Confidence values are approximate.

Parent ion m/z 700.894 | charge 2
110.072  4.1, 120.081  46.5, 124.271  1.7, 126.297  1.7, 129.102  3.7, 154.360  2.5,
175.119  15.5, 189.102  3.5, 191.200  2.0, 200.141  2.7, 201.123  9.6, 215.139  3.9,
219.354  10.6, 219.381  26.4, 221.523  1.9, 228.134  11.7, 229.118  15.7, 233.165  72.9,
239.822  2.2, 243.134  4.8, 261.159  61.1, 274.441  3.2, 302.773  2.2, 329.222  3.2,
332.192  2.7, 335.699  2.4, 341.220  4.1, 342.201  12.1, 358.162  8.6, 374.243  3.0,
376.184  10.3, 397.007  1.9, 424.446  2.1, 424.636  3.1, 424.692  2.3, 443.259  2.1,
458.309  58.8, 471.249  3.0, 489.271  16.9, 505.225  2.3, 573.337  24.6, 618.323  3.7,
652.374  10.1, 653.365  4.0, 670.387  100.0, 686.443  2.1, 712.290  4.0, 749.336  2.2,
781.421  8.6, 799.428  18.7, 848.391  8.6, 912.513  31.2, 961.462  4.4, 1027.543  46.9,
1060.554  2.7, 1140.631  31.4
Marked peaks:
  175.119 y1 +R
  458.309 y4 +GLL
  573.337 y5 +N[Deamidated]
  670.387 y6 +P
  335.699 y6++
  799.428 y7 +E
  912.513 y8 +I
  1027.543 y9 +D
  1140.631 y10 +I
  261.159 b2 +FL
  374.243 b3 +I
  489.271 b4 +D
  653.365 y6-NH3
  781.421 y7-H2O
  233.165 a2
  201.123 ID-CO internal
  215.139 IE-CO internal
  229.118 ID internal
  243.134 IE internal
  342.201 LID internal
  358.162 DIE internal
  120.081 immonium F
Likeliest peptide: FLIDIEPN[Deamidated]GLLR (99%)
Formula: C65H105N15O19
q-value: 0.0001
Source protein: Protein Obscurin (Obsc, A8DYP0)
Position in protein: 2763-2774
Residues the ladder does not order: F1-L2, G9-L11

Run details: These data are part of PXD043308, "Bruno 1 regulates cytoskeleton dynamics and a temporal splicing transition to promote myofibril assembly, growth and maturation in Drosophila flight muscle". Biological source: Drosophila melanogaster. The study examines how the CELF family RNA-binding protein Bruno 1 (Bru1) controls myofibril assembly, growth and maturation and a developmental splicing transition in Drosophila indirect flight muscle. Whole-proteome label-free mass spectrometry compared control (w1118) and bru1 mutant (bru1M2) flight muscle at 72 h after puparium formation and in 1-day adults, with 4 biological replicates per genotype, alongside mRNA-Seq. Sample details: material: flight muscle. The peptides come from proteins digested with trypsin. Acquired on Q Exactive HF with HCD.